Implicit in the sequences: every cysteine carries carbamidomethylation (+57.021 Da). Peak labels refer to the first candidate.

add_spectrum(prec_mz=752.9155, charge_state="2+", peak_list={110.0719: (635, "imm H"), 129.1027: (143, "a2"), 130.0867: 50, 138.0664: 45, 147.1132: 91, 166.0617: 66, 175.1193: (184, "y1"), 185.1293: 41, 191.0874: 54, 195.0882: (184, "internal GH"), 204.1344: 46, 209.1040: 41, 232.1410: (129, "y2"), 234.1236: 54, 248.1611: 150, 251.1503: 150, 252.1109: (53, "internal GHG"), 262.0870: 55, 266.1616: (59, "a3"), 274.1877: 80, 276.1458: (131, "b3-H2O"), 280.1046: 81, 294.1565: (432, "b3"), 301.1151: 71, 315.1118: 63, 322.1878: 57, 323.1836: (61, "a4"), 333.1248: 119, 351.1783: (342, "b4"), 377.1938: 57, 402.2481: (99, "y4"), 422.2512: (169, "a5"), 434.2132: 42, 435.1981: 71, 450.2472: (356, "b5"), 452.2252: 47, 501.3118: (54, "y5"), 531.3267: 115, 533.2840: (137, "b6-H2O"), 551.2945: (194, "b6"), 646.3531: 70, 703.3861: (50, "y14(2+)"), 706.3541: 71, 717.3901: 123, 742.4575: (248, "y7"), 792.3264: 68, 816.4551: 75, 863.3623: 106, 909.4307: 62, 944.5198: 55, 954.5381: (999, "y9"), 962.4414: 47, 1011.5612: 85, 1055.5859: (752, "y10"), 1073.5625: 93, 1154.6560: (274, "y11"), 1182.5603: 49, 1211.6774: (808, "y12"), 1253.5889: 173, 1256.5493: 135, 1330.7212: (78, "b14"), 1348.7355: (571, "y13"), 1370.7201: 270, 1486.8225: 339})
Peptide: VGHGVTPDQLVAVGR, 0.99
Modifications: none; Chemical formula: C65H109N21O20; Precursor error: +0.4 ppm; Backbone bonds with an ion: 11 of 14; Taxon: Streptomyces rimosus; Neutral mass: 1503.816 Da; Order taken from the database: P7-D8, Q9-L10, A12-V13

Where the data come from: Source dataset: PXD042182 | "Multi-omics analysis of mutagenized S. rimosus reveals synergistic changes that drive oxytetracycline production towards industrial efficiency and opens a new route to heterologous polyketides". The sample was prepared from Streptomyces rimosus subsp. rimosus. Experimental condition: material: cells. Digestion: trypsin. Analysis was carried out on Q Exactive HF. Processing: isotope clusters collapsed and converted to charge 1; other peaks left as measured.